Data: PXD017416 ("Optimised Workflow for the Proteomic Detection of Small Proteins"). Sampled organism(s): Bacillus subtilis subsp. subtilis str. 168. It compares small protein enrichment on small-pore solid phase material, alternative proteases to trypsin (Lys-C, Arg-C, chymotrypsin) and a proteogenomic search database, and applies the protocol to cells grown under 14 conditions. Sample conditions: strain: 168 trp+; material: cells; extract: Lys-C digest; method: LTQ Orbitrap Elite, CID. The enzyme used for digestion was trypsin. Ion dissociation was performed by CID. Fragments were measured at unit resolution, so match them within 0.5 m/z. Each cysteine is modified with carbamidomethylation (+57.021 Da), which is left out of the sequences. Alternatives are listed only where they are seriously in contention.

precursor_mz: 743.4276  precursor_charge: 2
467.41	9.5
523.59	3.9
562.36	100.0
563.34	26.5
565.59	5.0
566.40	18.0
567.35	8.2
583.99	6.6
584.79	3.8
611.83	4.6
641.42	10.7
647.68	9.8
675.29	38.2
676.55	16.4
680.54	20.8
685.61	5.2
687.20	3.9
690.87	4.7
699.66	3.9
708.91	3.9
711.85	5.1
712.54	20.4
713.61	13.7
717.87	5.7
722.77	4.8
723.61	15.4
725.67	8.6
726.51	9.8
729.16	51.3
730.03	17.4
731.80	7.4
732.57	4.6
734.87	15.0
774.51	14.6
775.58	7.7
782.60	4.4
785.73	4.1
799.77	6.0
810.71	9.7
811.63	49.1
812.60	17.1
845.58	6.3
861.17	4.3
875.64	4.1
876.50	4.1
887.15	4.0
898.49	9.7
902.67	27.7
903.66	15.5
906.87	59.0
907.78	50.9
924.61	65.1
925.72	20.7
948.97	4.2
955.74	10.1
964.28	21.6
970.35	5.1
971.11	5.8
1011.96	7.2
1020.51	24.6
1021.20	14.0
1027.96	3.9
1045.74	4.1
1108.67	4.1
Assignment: [Carbamyl]-VAVATVGAVLPGNFK (0.40); something unlisted (0.60)
Interpreted peaks: 467.41 -> b5-H2O, 562.36 -> y5, 563.34 -> y5 13C, 566.40 -> b6-H2O, 567.35 -> b6-H2O 13C, 641.42 -> b7, 675.29 -> y6, 712.54 -> b8, 774.51 -> y7, 775.58 -> y7 13C, 811.63 -> b9, 812.60 -> b9 13C, 845.58 -> y8, 902.67 -> y9, 903.66 -> y9 13C, 924.61 -> b10, 925.72 -> b10 13C